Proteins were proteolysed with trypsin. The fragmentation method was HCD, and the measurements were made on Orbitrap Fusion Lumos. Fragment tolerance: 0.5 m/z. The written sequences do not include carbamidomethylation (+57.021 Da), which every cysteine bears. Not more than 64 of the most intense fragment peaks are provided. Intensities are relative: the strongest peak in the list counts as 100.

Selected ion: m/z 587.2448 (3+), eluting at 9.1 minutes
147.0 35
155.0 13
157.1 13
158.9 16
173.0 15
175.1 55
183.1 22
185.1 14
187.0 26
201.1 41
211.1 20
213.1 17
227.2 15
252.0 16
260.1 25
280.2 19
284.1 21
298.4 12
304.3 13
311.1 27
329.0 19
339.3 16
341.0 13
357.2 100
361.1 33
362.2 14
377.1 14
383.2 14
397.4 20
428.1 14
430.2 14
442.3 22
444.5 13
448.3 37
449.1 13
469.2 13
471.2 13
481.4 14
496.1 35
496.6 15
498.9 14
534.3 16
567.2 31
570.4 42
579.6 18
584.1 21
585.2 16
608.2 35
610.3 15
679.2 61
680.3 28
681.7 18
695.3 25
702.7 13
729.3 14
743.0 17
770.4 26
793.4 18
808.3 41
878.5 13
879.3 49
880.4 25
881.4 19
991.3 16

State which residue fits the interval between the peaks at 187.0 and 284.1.
Measured gap 97.1 versus residue mass 97.1: a match to proline (P).

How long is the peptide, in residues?
It contains 17 residues.

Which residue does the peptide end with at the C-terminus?
Arginine, symbol R.

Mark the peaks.
ion	m/z
y1	175.1
y3	361.1
y4	448.3
y5	608.2
y6	679.2
y7	808.3
y8	879.3
b2	187.0
b3	284.1
b8²⁺	377.1
b16²⁺	793.4
y1-H2O	157.1
y4-H2O	430.2
a2	158.9
y6 13C	680.3
y8 13C	880.4

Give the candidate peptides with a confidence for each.
ADPDGPEAQAEACSGER
Match probability: 99%
Other possibilities: none close